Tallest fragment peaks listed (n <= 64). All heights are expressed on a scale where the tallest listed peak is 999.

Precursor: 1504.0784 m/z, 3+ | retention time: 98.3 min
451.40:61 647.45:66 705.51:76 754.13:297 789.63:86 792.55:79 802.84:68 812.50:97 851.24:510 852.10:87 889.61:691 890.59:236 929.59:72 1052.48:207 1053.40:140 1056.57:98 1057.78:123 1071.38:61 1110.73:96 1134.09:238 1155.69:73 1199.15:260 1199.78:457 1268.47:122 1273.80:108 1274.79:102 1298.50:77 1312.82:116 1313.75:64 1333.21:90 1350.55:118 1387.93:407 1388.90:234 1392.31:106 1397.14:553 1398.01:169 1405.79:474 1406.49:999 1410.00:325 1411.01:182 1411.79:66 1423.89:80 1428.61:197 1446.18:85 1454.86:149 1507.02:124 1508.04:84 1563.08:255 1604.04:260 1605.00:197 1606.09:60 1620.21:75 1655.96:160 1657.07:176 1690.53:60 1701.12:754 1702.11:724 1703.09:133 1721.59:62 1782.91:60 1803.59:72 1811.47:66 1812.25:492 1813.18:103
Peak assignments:
| m/z | ion |
|---|---|
| 451.40 | y_1 |
| 647.45 | b_4 |
| 705.51 | y_9++ |
| 754.13 | y_10++ |
| 789.63 | b_6 |
| 792.55 | y_4 |
| 802.84 | y_11++ |
| 851.24 | y_12++ |
| 889.61 | y_5 |
| 890.59 | y_5 isotope |
| 929.59 | b_8-H2O |
| 1052.48 | b_18++ |
| 1057.78 | y_16++ |
| 1110.73 | b_9 |
| 1199.15 | b_20++ |
| 1273.80 | b_10 |
| 1274.79 | b_10 isotope |
| 1298.50 | b_22++ |
| 1312.82 | y_8 |
| 1313.75 | y_8 isotope |
| 1387.93 | b_11 |
| 1388.90 | b_11 isotope |
| 1397.14 | b_24-H2O++ |
| 1405.79 | b_24++ |
| 1410.00 | y_9 |
| 1411.01 | y_9 isotope |
| 1428.61 | y_22++ |
| 1507.02 | y_10 |
| 1508.04 | y_10 isotope |
| 1604.04 | y_11 |
| 1605.00 | y_11 isotope |
| 1655.96 | b_14 |
| 1657.07 | b_14 isotope |
| 1701.12 | y_12 |
| 1702.11 | y_12 isotope |
| 1811.47 | b_31++ |
Hits:
1) [TMTpro]-AAEAAASAYYNPGNPHNVYMPTSQPPPPPYYPPEDK[TMTpro] (confidence 90%)
Chemical formula: C194[13C]14H299N45[15N]4O61S | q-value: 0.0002 | From protein: WW domain-binding protein 2 (WBP2, Q969T9) | Order not shown by the fragments: A1-A4, S7-Y9, P12-N14, P15-V18, Y19-M20, P21-T22, S23-Q24, P29-Y31, P33-D35

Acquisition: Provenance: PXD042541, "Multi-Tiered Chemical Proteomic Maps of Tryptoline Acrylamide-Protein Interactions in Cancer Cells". Sample organism: Homo sapiens. The study maps protein targets of stereochemically defined, alkyne-tagged tryptoline acrylamide electrophiles (stereoprobes) in human cancer cells. It combines protein-directed and cysteine-directed activity-based protein profiling of compound-treated cells. Each run appears to combine several compound treatments in one multiplexed sample. Human cancer cells treated with alkynylated stereoprobes; labelled proteins enriched and analysed by multiplexed chemoproteomic LC-MS/MS on Orbitrap Fusion/Eclipse. Conditions of this sample: strain: Ramos; material: cells. The peptides result from digestion with trypsin. Spectra were acquired by CID fragmentation. Fragment tolerance: 0.5 m/z.